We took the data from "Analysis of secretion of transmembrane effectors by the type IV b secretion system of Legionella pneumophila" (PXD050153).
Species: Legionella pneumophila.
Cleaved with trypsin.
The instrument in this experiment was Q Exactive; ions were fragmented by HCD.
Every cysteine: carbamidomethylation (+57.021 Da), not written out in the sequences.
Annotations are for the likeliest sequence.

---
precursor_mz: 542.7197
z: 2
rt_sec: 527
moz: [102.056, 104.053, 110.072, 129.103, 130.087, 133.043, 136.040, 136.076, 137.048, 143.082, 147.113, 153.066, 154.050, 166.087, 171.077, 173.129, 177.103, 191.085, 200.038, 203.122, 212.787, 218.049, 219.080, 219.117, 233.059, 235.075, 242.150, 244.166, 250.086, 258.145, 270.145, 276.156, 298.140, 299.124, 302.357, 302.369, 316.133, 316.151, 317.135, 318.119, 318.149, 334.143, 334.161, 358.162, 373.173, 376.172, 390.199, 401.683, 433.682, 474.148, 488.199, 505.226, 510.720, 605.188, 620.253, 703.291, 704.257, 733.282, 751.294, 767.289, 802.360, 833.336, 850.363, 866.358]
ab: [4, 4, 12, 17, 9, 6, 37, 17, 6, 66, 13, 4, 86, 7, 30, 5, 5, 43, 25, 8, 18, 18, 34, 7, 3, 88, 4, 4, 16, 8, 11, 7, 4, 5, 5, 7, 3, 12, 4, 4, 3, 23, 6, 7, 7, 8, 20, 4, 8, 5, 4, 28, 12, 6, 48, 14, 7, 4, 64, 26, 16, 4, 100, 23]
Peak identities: y1 (147.113); y2 (276.156); y3 (390.199); y4 (505.226); y5 (620.253); y6 (751.294); y7 (850.363); b2 (235.075); b3 (334.143); y1-H2O (129.103); y1-NH3 (130.087); y2-H2O (258.145); y3-NH3 (373.173); y4-NH3 (488.199); y6-H2O (733.282); y7-NH3 (833.336); b2-CH4SO (171.077); b3-CH4SO (270.145); b3-H2O (316.133); precursor-CH4SO(2+) (510.720); int. DDNE (474.148); Imm-E (102.056); Imm-M (104.053)
Proposed peptide: SM(ox)VMDDNEK
Probability correct: 99%
Calculated mass: 1083.4213 Da | Backbone bonds with an ion: 7 of 8 | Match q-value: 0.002 | Residues whose order the peaks leave open: S1-M2